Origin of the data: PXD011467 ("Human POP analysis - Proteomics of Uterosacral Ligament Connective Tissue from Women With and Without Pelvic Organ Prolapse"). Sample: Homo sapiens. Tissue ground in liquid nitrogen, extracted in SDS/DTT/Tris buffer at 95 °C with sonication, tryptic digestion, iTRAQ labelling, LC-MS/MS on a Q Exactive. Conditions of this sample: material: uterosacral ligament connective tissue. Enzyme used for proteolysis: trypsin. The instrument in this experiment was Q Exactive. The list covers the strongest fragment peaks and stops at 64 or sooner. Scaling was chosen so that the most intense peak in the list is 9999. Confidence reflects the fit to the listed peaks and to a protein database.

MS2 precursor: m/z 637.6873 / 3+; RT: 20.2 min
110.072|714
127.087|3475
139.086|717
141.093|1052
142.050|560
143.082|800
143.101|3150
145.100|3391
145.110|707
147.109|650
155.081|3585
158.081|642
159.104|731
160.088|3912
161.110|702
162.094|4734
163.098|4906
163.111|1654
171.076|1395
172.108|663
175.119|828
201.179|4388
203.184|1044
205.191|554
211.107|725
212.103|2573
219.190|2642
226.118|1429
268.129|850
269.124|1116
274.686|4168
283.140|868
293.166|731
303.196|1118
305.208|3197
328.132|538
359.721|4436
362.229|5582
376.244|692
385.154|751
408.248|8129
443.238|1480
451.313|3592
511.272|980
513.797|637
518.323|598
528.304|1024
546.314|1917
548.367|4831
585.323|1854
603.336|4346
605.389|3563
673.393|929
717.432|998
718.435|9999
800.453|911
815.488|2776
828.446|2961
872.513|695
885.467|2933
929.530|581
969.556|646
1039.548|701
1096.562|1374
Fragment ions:
  451.313 y1
  548.367 y2
  274.686 y2(2+)
  605.389 y3
  303.196 y3(2+)
  718.435 y4
  359.721 y4(2+)
  815.488 y5
  408.248 y5(2+)
  872.513 y6
  929.530 y7
  513.797 y8(2+)
  362.229 b1
  546.314 b3
  603.336 b4
  828.446 b6
  885.467 b7
  1039.548 b9
  1096.562 b10
  528.304 b3-H2O
  585.323 b4-H2O
  518.323 a3
  800.453 a6
  127.087 int GP-CO
  143.082 int P[Oxidation]G-CO
  155.081 int GP
  171.076 int P[Oxidation]G
  211.107 int PP[Oxidation]
  212.103 int GPG
  226.118 int PQ
  268.129 int GPP[Oxidation]
  269.124 int GPGG
  283.140 int GPQ
Candidates:
1) [iTRAQ8plex]-GPSGPQGPGGPP[Oxidation]GPK[iTRAQ8plex], probable
Mods: an iTRAQ 8-plex tag on the N-terminus, oxidation on P12 and an iTRAQ 8-plex tag on K15
Error: -3.7 ppm
Share of listed intensity explained: 63%
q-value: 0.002
Observed mass: 1910.040 Da
Order not fixed by the main ion series: P2-S3, P5-Q6